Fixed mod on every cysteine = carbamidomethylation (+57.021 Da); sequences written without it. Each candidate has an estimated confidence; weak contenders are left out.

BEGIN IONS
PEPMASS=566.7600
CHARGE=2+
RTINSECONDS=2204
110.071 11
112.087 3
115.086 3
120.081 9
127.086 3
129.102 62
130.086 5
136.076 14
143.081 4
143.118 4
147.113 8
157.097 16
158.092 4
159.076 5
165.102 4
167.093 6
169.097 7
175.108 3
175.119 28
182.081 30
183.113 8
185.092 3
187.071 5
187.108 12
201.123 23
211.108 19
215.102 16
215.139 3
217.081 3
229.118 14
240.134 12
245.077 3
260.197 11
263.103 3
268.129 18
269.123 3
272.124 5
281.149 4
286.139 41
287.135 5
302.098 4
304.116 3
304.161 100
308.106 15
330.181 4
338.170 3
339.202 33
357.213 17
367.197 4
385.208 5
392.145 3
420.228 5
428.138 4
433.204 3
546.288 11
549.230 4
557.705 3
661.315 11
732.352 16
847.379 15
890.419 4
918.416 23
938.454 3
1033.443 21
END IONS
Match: VDADADLEER (99%)
Modified residues: none
Monoisotopic mass: 1131.5044 Da
Mass error: +0.9 ppm
Share of listed intensity explained: 50%
Bond coverage: 9 of 9
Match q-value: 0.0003
Precursor neutral mass: 1131.505 Da
Cleavage: one end was not made by the enzyme
Stretches of unproven order: none
Marked peaks:
| m/z | ion |
|---|---|
| 304.161 | y2 |
| 286.139 | b3 |
| 175.119 | y1 |
| 918.416 | y8 |
| 201.123 | internal-DL-CO |
| 1033.443 | y9 |
| 268.129 | b3-H2O |
| 215.102 | b2 |
| 732.352 | y6 |
| 847.379 | y7 |
| 229.118 | internal-DL |
| 187.108 | a2 |
| 546.288 | y4 |
| 661.315 | y5 |
| 287.135 | y2-NH3 |
| 159.076 | internal-DA-CO |
| 187.071 | internal-DA |
| 302.098 | internal-DAD |
| 158.092 | y1-NH3 |
| 112.087 | immonium R-NH3 |
| 433.204 | y3 |

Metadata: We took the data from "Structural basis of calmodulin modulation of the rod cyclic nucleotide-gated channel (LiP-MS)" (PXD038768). The sample was taken from Bos taurus. The sample: material: rod outer segment membranes. enzyme=trypsin. Acquired on Orbitrap Exploris 480 with HCD.